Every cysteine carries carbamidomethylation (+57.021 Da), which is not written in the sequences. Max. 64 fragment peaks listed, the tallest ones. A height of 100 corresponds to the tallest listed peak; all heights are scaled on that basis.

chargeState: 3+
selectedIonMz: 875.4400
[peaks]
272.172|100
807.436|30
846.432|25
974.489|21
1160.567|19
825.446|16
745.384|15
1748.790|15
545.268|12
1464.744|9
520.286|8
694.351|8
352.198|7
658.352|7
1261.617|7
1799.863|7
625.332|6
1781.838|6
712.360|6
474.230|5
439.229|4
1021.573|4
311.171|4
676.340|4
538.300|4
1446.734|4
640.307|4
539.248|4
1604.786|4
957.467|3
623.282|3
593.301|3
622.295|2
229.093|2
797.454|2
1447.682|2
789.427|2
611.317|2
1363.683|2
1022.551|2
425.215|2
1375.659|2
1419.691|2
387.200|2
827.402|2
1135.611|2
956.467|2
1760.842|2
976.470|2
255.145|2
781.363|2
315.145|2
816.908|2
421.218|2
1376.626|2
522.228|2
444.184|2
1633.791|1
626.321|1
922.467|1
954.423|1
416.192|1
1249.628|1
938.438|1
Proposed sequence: TIHSVSSLPVNNNTWQTSLASDPR (near certain)
Mods: none | Formula: C112H178N34O39 | Calculated monoisotopic mass: 2623.2990 Da | Precursor error: -0.3 ppm | Matched intensity: 83% | Cleavages seen: 19 of 23 | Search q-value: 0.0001 | Measured neutral mass: 2623.298 Da | Order not shown by the fragments: T1-H3, P9-V10, P23-R24
Annotated peaks: 272.172 [y2]; 807.436 [b8-H2O]; 846.432 [y8]; 974.489 [y9]; 1160.567 [y10]; 825.446 [b8]; 745.384 [y7]; 545.268 [y5]; 1464.744 [b14]; 520.286 [b5-H2O]; 694.351 [b7-H2O]; 352.198 [b3]; 658.352 [y6]; 1261.617 [y11]; 1799.863 [y16]; 625.332 [b6]; 712.360 [b7]; 474.230 [y4]; 439.229 [b4]; 1021.573 [b10]; 311.171 [internal-PVN]; 538.300 [b5]; 1446.734 [b14-H2O]; 640.307 [internal-PVNNNT]; 957.467 [y9-NH3]; 229.093 [internal-NN]; 797.454 [a8]; 425.215 [internal-PVNN]; 1375.659 [y12]; 387.200 [y3]; 1135.611 [b11]; 255.145 [y2-NH3]; 315.145 [internal-WQ]; 816.908 [b15-H2O^2]; 421.218 [b4-H2O]; 444.184 [internal-NNNT]; 1633.791 [b15-NH3]; 416.192 [internal-TWQ]

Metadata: Species: Arabidopsis thaliana. Enzymatic digestion was performed using trypsin. The instrument was Q Exactive HF. Peaks come from MaxQuant's processed lists, in which most multiply charged fragments are given as 1+.